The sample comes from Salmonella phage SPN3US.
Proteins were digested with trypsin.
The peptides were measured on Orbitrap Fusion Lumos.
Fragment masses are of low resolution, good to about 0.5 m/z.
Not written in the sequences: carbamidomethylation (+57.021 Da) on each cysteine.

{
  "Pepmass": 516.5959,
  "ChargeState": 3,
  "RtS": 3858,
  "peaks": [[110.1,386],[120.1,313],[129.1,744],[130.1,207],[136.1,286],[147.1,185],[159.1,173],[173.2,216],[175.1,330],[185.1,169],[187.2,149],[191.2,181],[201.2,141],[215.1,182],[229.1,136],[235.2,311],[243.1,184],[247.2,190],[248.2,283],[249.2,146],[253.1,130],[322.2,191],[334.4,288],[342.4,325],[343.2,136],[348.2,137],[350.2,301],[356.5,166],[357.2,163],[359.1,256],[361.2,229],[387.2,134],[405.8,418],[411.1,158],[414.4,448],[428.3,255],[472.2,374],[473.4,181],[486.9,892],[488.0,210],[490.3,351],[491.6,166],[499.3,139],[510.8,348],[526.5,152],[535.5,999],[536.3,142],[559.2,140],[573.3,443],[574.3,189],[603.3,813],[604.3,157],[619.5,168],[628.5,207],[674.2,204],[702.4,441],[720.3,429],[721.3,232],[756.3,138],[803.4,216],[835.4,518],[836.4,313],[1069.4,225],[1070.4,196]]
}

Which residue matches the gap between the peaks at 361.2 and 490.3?
Measured gap 129.1 versus residue mass 129.0: a match to glutamate (E).

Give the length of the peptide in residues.
Residues: 15.

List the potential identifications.
AGNNAMDATVLEITK, 0.99

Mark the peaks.
603.3,y5
129.1,b2 or y1-H2O
702.4,y6
490.3,y4
510.8,prec-H2O^3
248.2,y2
428.3,b5
361.2,y3
803.4,y7
674.2,b7
147.1,y1
243.1,b3
215.1,a3
357.2,b4
411.1,b5-NH3
604.3,y5+i
559.2,b6